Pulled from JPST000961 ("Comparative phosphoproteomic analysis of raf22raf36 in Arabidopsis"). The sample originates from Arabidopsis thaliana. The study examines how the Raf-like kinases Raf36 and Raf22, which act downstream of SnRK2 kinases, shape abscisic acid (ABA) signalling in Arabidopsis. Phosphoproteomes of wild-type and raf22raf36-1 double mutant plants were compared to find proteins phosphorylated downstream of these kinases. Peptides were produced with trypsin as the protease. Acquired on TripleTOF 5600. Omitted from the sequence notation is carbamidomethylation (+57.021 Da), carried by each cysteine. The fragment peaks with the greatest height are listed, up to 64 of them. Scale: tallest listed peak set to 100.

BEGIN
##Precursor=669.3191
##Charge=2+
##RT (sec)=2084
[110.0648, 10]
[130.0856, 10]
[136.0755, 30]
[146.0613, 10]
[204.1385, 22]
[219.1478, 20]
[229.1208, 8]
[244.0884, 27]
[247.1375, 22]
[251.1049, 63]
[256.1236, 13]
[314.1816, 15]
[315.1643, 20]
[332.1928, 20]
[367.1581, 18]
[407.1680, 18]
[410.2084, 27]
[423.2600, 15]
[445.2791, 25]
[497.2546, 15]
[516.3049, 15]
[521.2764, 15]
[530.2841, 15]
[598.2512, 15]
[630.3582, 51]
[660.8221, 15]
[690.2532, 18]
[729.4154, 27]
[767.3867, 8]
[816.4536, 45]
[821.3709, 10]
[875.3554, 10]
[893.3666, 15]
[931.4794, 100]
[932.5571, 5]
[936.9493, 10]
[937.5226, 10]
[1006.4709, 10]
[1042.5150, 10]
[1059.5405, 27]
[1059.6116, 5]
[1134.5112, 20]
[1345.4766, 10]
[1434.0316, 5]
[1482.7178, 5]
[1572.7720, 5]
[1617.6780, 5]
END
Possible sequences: {"DYQDSVNALQGK": "99%"}
PTMs: none | Precursor mass error: -1.7 ppm | Intensity explained: 60% | Observed mass: 1336.624 Da | Order not shown by the fragments: D1-Y2, G11-K12
Annotation: 130.0856: y1-17; 136.0755: imm. Y; 251.1049: a2; 314.1816: y3-18; 315.1643: y3-17; 332.1928: y3; 445.2791: y4; 516.3049: y5; 521.2764: y10-18^2; 530.2841: y10^2; 630.3582: y6; 729.4154: y7; 816.4536: y8; 875.3554: b8-18; 893.3666: b8; 931.4794: y9; 1042.5150: y10-17; 1059.5405: y10; 1134.5112: b10